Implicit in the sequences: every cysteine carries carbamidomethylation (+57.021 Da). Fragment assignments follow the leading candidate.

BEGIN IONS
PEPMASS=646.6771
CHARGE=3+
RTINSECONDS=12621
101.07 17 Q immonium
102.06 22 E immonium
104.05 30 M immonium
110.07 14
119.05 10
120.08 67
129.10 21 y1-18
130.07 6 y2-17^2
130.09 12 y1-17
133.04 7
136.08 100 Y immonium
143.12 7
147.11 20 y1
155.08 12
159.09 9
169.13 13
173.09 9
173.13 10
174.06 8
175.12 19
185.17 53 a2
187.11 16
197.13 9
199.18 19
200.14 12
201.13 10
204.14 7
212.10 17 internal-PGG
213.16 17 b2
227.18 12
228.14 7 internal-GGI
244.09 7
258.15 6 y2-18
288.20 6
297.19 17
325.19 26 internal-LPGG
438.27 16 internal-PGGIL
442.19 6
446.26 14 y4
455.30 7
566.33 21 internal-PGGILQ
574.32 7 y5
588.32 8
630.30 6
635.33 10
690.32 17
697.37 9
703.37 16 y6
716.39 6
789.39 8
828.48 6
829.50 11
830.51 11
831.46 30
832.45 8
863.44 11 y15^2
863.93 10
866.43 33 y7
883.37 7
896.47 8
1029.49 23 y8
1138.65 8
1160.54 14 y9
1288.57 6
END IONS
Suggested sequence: VLPGGILQMYYEQGLEK (very high)
Mods: none; Precursor error: +6.5 ppm; Share of listed intensity explained: 51%; Source protein: Stonin-1 (STON1, Q9Y6Q2); Measured neutral mass: 1937.009 Da; Order not shown by the fragments: V1-L2, P3-Q8, G14-E16

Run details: Organism of origin: Homo sapiens. The proteins underwent trypsin digestion. These are HCD spectra.